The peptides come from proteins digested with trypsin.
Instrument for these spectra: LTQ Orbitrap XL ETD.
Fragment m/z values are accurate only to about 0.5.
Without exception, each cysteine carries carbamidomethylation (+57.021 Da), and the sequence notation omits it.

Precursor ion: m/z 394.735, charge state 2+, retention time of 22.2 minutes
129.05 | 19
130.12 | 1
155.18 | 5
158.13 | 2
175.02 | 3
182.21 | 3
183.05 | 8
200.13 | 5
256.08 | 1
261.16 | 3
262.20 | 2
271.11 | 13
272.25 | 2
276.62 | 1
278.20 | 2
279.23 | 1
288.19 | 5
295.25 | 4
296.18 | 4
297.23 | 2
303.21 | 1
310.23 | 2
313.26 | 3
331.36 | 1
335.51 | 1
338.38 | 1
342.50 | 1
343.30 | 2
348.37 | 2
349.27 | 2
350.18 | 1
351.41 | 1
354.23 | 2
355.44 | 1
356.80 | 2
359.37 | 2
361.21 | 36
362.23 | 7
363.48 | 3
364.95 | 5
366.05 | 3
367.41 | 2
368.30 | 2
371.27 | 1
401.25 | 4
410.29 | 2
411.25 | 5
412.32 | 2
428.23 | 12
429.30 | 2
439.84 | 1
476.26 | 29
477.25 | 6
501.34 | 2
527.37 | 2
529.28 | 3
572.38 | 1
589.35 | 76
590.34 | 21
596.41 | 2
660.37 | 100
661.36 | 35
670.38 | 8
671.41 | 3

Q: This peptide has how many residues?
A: Residue count: 7.

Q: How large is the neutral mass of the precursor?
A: 787.455 Da, the result of (m/z minus 1.00728) times 2.

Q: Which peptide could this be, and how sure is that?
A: KALDVSR (99%)

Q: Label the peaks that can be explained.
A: 175.02 [y1] | 361.21 [y3] | 476.26 [y4] | 589.35 [y5] | 660.37 [y6] | 200.13 [b2] | 313.26 [b3] | 428.23 [b4] | 182.21 [b2-H2O] | 183.05 [b2-NH3] | 295.25 [b3-H2O] | 410.29 [b4-H2O] | 411.25 [b4-NH3] | 362.23 [y3 M+1] | 429.30 [b4 M+1] | 477.25 [y4 M+1] | 590.34 [y5 M+1] | 661.36 [y6 M+1]

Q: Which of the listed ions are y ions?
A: y1, y3, y4, y5 and y6.